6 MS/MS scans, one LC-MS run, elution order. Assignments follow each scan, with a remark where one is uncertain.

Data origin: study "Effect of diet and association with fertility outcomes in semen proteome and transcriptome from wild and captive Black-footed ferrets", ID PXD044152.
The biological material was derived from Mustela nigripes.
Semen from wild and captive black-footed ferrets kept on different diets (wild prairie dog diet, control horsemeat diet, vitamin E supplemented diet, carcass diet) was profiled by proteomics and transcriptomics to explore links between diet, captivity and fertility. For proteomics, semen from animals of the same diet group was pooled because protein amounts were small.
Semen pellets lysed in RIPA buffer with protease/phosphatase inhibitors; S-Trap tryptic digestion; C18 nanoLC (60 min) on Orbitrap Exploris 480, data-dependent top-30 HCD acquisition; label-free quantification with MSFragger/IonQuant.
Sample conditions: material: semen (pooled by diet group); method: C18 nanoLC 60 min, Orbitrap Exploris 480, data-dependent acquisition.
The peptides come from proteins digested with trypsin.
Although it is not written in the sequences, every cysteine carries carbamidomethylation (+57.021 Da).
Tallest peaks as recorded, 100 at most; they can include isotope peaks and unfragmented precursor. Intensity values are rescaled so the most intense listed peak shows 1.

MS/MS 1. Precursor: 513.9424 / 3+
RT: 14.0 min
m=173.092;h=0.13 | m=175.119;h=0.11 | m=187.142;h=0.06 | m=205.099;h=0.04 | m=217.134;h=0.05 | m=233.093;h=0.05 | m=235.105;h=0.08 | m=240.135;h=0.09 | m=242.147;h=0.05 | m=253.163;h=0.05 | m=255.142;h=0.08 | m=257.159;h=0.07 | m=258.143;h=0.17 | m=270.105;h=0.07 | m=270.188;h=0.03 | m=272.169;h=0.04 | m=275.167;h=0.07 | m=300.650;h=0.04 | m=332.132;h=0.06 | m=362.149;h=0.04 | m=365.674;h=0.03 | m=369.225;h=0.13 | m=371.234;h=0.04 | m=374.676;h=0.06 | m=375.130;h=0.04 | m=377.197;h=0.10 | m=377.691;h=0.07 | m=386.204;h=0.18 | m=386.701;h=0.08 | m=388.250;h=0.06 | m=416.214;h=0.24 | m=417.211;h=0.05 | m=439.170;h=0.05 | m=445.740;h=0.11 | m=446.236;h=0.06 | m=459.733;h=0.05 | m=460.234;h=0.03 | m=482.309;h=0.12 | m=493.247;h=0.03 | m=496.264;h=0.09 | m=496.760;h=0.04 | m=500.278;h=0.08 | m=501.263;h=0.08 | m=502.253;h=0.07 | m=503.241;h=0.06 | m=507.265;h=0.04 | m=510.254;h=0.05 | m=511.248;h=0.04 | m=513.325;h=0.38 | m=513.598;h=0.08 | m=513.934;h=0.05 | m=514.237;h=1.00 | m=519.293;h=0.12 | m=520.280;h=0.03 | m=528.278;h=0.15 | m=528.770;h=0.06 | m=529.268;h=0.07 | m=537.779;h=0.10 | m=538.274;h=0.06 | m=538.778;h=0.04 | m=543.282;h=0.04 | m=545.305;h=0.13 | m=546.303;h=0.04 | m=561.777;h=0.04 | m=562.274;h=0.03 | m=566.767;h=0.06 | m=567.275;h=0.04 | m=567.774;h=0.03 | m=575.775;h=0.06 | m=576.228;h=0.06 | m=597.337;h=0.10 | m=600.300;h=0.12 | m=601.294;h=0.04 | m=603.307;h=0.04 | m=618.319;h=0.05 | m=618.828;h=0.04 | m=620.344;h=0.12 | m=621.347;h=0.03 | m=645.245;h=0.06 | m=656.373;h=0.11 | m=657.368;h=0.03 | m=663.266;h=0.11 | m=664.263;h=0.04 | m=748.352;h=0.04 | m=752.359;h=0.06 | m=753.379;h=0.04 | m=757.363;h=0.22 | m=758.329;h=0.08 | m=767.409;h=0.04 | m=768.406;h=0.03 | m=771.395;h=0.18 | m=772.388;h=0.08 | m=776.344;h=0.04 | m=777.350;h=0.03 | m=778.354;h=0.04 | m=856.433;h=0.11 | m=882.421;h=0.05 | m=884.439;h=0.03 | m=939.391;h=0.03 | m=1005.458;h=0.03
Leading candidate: IREEKDFTMLQK at M+2, 99%
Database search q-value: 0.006
Order taken from the database: I1-R2, Q11-K12
Fragment ions: [(386.204, "b6(2+)"), (771.395, "b6"), (258.143, "y2-17"), (528.278, "b4"), (620.344, "y5"), (519.293, "y4"), (656.373, "b5"), (377.197, "b6-18(2+)"), (501.263, "b8-18(2+)"), (500.278, "a4"), (257.159, "y2-18"), (377.691, "b6-17(2+)"), (275.167, "y2"), (388.250, "y3"), (566.767, "b9-18(2+)"), (575.775, "b9(2+)"), (253.163, "b2-17"), (510.254, "b8(2+)"), (882.421, "y7"), (459.733, "b7(2+)"), (561.777, "y9-17(2+)"), (543.282, "internal REEK"), (507.265, "p-18(3+)"), (511.248, "b4-17"), (767.409, "y6"), (603.307, "y5-17"), (371.234, "a3"), (753.379, "b6-18"), (768.406, "y6 isotope"), (460.234, "b7(2+) isotope"), (562.274, "y9-17(2+) isotope"), (621.347, "y5 isotope"), (270.188, "b2"), (493.247, "internal FTML")]

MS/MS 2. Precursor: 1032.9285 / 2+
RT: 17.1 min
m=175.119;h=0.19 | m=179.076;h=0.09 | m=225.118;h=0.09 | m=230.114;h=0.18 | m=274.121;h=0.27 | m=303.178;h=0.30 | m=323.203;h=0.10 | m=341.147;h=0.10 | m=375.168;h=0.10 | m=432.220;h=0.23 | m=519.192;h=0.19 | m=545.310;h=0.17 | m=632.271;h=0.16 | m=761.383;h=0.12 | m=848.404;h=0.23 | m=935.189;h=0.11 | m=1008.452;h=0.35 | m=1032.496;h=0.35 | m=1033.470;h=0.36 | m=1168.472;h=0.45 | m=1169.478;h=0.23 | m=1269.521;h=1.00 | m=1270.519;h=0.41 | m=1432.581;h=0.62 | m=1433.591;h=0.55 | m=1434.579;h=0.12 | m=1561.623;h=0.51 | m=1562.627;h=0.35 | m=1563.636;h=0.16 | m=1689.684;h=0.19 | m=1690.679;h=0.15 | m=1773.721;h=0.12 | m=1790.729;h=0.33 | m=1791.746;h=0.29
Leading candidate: ICTQEYTCCSSEIEQR at M+1, 99%
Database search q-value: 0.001
Order taken from the database: I1-C2, S11-E12
Fragment ions: [(1269.521, "y10"), (1432.581, "y11"), (1433.591, "y11 isotope"), (1561.623, "y12"), (1168.472, "y9"), (1270.519, "y10 isotope"), (1008.452, "y8"), (1562.627, "y12 isotope"), (1790.729, "y14"), (303.178, "y2"), (1791.746, "y14 isotope"), (274.121, "b2"), (848.404, "y7"), (432.220, "y3"), (1169.478, "y9 isotope"), (175.119, "y1"), (1689.684, "y13"), (230.114, "internal TQ"), (545.310, "y4"), (1563.636, "y12 2nd isotope"), (632.271, "b5"), (1690.679, "y13 isotope"), (1773.721, "y14-17"), (761.383, "y6"), (375.168, "b3")]

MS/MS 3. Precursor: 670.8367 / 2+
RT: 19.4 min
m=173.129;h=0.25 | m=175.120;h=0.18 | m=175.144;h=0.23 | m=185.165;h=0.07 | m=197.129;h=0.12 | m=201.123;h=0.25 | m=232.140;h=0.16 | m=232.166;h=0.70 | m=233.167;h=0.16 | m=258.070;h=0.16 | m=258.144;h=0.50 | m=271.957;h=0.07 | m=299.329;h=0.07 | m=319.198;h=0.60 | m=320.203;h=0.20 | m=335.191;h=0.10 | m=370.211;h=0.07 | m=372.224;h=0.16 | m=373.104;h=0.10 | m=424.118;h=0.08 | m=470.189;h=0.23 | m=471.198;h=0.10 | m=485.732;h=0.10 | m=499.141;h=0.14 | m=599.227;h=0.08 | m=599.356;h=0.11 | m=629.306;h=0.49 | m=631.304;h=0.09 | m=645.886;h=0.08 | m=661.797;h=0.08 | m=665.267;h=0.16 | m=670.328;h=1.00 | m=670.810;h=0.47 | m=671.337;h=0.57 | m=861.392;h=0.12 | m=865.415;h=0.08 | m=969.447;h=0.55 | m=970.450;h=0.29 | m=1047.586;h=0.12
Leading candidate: SLGLPQDPCPQK at M+1, 80%; else other, 20%
Fragment ions: [(969.447, "y8"), (258.144, "b3"), (629.306, "y5"), (970.450, "y8 isotope"), (201.123, "b2"), (173.129, "a2"), (372.224, "y3")]

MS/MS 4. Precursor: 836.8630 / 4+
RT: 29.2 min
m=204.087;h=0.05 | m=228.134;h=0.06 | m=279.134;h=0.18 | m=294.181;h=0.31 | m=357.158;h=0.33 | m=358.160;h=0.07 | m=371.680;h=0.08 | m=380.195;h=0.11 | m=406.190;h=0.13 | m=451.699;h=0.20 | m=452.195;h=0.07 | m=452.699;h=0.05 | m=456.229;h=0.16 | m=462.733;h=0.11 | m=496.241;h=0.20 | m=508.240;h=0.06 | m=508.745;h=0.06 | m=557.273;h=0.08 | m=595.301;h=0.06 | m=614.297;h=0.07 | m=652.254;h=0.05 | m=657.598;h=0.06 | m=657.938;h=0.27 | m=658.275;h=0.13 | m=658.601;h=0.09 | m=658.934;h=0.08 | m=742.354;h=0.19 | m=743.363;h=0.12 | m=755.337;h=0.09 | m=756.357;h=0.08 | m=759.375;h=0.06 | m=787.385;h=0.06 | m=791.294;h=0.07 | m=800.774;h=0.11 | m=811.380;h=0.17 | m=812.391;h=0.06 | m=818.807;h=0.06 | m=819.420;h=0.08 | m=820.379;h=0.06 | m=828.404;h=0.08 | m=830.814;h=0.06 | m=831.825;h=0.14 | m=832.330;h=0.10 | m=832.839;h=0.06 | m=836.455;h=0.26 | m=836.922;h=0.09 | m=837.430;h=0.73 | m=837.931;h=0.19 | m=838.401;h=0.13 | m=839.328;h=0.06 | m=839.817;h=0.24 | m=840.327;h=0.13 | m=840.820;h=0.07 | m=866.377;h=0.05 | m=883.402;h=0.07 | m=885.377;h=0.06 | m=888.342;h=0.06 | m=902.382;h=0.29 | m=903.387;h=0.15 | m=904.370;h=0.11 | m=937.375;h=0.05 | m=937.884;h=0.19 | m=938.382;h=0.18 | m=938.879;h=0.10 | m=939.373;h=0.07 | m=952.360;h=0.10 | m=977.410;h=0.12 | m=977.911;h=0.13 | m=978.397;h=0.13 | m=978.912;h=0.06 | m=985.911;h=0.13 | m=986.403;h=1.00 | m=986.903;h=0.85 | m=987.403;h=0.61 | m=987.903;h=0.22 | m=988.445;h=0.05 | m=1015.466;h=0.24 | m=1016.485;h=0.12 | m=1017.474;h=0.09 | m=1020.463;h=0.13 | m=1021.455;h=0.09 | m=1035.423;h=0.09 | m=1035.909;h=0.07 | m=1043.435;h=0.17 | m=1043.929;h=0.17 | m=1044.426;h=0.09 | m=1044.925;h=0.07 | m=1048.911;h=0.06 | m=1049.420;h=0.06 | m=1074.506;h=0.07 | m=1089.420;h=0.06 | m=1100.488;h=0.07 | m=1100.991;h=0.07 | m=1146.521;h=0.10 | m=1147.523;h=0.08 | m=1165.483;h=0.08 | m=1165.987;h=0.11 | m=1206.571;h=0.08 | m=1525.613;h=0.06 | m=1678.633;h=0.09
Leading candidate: CPVVTGQCLMLNPPN(+0.98)HCETDHQCVSDFK, 80%; else CPVVTGQCLMLN(+0.98)PPNHCETDHQCVSDFK, 15%
The peaks do not settle the modification site.
Fragment ions for the leading candidate: [(986.403, "y16(2+)"), (986.903, "y16(2+) isotope"), (987.403, "y16(2+) 2nd isotope"), (357.158, "b3"), (294.181, "y2"), (902.382, "b8"), (657.938, "y16(3+)"), (1015.466, "b9"), (987.903, "y16(2+) 3rd isotope"), (496.241, "y4"), (742.354, "b7"), (937.884, "y15(2+)"), (938.382, "y15(2+) isotope"), (1043.435, "y17(2+)"), (1043.929, "y17(2+) isotope"), (456.229, "b4"), (903.387, "b8 isotope"), (831.825, "y13(2+)"), (658.275, "y16(3+) isotope"), (977.911, "y16-18(2+) isotope"), (1020.463, "y8"), (743.363, "b7 isotope"), (977.410, "y16-18(2+)"), (1165.987, "y19(2+) isotope"), (1146.521, "b10"), (832.330, "y13(2+) isotope"), (938.879, "y15(2+) 2nd isotope"), (755.337, "y6"), (1044.426, "y17(2+) 2nd isotope"), (1147.523, "b10 isotope"), (1165.483, "y19(2+)"), (557.273, "b5"), (1044.925, "y17(2+) 3rd isotope"), (614.297, "b6"), (358.160, "b3 isotope"), (883.402, "y7"), (939.373, "y15(2+) 3rd isotope"), (1525.613, "y12"), (228.134, "internal LN"), (885.377, "b8-17"), (595.301, "y5"), (832.839, "y13(2+) 2nd isotope"), (866.377, "y7-17")]

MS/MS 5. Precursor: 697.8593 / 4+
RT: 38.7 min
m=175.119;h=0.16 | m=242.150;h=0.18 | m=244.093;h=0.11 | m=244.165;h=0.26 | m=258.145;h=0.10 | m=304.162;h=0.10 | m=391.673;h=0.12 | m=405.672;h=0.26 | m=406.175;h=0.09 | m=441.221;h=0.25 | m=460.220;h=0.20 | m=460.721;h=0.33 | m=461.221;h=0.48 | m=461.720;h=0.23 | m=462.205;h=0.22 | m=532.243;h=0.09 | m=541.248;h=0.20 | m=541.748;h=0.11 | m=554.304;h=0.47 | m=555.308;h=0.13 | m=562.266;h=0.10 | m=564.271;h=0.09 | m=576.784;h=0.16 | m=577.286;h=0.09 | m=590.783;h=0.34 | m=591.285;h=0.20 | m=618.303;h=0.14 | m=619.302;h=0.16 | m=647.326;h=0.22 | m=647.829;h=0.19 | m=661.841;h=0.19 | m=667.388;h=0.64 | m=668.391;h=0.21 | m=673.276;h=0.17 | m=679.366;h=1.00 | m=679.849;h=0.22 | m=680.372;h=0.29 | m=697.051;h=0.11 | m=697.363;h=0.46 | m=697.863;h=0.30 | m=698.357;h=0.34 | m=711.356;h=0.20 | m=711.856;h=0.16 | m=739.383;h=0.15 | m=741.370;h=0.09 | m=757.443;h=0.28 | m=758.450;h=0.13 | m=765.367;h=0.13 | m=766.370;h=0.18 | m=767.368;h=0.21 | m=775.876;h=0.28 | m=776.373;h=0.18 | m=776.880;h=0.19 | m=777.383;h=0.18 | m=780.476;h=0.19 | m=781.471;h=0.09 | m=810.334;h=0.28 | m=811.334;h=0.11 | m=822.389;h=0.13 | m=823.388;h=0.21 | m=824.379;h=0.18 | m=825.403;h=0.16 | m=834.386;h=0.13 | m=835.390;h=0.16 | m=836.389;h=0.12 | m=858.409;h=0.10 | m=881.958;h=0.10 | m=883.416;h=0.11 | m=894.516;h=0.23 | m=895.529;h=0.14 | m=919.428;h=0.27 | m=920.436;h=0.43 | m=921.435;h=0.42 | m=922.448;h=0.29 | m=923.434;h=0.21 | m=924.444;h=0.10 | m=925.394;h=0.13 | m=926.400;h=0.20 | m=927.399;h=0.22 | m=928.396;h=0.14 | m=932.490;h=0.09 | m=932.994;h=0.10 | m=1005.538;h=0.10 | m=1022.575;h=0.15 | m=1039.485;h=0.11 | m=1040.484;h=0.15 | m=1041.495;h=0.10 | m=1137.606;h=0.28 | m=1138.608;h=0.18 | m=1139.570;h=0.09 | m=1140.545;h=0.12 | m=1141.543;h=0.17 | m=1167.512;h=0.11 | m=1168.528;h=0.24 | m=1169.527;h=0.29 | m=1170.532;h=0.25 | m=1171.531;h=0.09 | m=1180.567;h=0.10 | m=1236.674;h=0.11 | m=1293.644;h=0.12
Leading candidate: KEQDGDHITGVLQEVDQNIILHER at M+2, 99%
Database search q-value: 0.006
Order taken from the database: K1-E2, Q3-D6, T9-G10
Fragment ions: [(667.388, "y5"), (554.304, "y4"), (590.783, "b11(2+)"), (775.876, "b14(2+)"), (1137.606, "y9"), (810.334, "b7"), (405.672, "b7(2+)"), (441.221, "y3"), (894.516, "y7"), (647.326, "b12(2+)"), (767.368, "b14-17(2+)"), (923.434, "b8"), (668.391, "y5 isotope"), (711.356, "b13(2+)"), (591.285, "b11(2+) isotope"), (541.248, "b10(2+)"), (776.880, "b14(2+) 2nd isotope"), (647.829, "b12(2+) isotope"), (780.476, "y6"), (776.373, "b14(2+) isotope"), (1138.608, "y9 isotope"), (777.383, "b14(2+) 3rd isotope"), (673.276, "b6"), (825.403, "b15(2+)"), (175.119, "y1"), (711.856, "b13(2+) isotope"), (1022.575, "y8"), (555.308, "y4 isotope"), (1293.644, "b12"), (541.748, "b10(2+) isotope"), (811.334, "b7 isotope"), (1236.674, "y10"), (924.444, "b8 isotope"), (258.145, "b2"), (1005.538, "y8-17"), (932.994, "y16(2+) isotope"), (1180.567, "b11"), (304.162, "y2"), (406.175, "b7(2+) isotope"), (932.490, "y16(2+)"), (532.243, "b10-18(2+)")]

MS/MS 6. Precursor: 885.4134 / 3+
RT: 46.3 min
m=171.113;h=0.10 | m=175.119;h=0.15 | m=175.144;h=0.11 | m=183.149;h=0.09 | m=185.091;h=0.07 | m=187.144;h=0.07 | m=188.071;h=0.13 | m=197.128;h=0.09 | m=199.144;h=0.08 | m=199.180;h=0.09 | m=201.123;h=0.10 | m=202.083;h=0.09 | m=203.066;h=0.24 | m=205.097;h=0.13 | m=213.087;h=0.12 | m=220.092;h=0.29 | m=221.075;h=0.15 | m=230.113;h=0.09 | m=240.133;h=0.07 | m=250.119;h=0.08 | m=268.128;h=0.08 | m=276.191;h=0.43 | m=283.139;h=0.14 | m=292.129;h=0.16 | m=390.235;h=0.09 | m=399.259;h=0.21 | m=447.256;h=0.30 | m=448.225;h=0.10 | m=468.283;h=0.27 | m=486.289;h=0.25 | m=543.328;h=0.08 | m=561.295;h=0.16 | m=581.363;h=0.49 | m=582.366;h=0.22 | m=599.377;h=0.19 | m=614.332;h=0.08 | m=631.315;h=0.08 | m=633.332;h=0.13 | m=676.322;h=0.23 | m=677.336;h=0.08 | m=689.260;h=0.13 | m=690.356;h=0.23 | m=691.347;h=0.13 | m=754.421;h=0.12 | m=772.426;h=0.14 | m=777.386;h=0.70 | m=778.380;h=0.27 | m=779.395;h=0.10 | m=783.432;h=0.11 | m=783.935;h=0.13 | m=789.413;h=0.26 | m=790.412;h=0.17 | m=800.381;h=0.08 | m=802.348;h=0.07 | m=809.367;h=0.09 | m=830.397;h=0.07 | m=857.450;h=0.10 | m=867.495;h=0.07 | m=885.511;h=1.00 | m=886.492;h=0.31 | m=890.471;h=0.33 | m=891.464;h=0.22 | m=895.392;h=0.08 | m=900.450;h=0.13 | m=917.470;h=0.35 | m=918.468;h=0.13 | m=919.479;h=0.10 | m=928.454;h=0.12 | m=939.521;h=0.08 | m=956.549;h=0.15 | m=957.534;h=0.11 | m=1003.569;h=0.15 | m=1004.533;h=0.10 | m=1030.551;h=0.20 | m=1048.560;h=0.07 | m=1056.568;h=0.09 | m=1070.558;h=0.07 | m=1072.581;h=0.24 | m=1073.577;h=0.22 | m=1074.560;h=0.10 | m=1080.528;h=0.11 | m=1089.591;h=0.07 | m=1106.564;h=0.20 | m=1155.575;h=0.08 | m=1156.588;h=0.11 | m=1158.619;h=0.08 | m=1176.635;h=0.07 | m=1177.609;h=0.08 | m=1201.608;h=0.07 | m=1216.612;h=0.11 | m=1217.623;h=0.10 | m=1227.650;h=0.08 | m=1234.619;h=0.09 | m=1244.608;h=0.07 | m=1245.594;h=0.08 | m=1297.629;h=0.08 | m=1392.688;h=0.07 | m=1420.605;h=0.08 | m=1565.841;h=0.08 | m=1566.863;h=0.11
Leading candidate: FN(+0.98)AWTAQTNDASEWLQIDLGSER at M+1, 45%; else FNAWTAQTN(+0.98)DASEWLQIDLGSER at M+1, 20%; else FNAWTAQTNDASEWLQIDLGSER at M+2, 10%; else FNAWTAQ(+0.98)TNDASEWLQIDLGSER at M+1, 10%
Deamidation and a 13C precursor both add about 1 Da.
Fragment ions for the leading candidate: [(917.470, "y8"), (789.413, "y7"), (676.322, "y6"), (1030.551, "y9"), (790.412, "y7 isotope"), (561.295, "y5"), (175.119, "y1"), (918.468, "y8 isotope"), (900.450, "y8-17"), (1216.612, "y10"), (919.479, "y8 2nd isotope"), (1217.623, "y10 isotope"), (802.348, "b7-18")]